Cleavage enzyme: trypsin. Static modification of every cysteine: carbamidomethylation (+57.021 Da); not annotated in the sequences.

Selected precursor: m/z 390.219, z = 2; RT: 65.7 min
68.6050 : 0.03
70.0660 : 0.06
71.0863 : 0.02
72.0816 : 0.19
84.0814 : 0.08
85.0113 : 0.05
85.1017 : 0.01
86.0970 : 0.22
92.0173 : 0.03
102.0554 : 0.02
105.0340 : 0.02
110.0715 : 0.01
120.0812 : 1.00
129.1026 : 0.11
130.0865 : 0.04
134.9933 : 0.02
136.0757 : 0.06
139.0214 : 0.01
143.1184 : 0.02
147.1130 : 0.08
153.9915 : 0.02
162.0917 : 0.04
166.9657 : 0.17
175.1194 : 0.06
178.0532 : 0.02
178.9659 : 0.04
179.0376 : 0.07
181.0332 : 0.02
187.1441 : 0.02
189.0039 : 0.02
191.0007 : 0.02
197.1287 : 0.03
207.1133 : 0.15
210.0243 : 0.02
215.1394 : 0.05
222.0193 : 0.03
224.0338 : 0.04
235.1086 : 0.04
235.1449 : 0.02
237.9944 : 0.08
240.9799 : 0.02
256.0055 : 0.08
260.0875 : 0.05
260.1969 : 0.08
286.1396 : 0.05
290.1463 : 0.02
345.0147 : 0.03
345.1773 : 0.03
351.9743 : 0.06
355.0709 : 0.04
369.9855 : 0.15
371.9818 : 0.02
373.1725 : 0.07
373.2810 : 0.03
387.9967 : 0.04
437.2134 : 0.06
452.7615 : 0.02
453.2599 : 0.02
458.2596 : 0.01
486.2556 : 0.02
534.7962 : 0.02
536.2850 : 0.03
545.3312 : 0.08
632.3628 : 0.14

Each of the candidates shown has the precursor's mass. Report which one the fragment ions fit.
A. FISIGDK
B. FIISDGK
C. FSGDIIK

FSGDIIK, choice C. The b and y ions that match come to 2 for A, 2 for B and 6 for C.

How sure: 98%
Matched peaks: 84.0814 is imm K-NH3, 86.0970 is imm L/I, 120.0812 is imm F, 129.1026 is y1-H2O, 130.0865 is y1-NH3, 147.1130 is y1, 207.1133 is a2, 235.1086 is b2, 260.0875 is int SGD, 260.1969 is y2, 286.1396 is int GDI, 373.1725 is int SGDI, 373.2810 is y3, 545.3312 is y5, 632.3628 is y6